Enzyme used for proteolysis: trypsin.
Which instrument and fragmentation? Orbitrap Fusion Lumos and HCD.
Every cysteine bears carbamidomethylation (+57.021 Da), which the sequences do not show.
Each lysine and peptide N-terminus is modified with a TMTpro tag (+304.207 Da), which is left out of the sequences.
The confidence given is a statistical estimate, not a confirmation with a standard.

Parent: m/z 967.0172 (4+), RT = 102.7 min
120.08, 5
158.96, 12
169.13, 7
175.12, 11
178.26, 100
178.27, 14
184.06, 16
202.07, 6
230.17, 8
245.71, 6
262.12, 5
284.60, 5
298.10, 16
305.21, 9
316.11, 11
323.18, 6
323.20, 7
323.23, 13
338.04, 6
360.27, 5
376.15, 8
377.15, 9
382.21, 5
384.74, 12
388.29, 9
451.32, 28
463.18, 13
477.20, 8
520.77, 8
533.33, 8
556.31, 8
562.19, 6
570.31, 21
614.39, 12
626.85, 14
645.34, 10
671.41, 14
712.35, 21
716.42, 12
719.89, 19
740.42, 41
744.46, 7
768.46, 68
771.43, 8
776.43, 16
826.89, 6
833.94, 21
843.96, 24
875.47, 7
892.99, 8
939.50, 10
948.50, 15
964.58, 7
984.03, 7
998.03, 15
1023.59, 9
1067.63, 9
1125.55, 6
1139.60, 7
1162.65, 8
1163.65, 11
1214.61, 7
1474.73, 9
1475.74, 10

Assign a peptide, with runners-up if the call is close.
VEHTPDGVLWLDTQVVLAM[Oxidation]PYDTPVPGYK (99%)

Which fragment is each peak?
{"451.32": "y_1", "614.39": "y_2", "671.41": "y_3", "768.46": "y_4", "384.74": "y_4^2+", "964.58": "y_6", "533.33": "b_2", "771.43": "b_4", "520.77": "b_7^2+", "1139.60": "b_8", "570.31": "b_8^2+", "626.85": "b_9^2+", "719.89": "b_10^2+", "776.43": "b_11^2+", "833.94": "b_12^2+", "948.50": "b_14^2+", "998.03": "b_15^2+", "1162.65": "y_8-18", "875.47": "b_13-18^2+", "939.50": "b_14-18^2+", "376.15": "int(PYD)", "477.20": "int(PYDT)", "305.21": "whole tag"}

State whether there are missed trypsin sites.
Missed sites: 0.

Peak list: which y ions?
y1, y2, y3, y4 and y6.

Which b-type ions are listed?
b2, b4, b7, b8, b9, b10, b11, b12, b14 and b15.

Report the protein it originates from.
Glycogen phosphorylase, brain form (Pygb, Q8CI94), residues 207 to 235.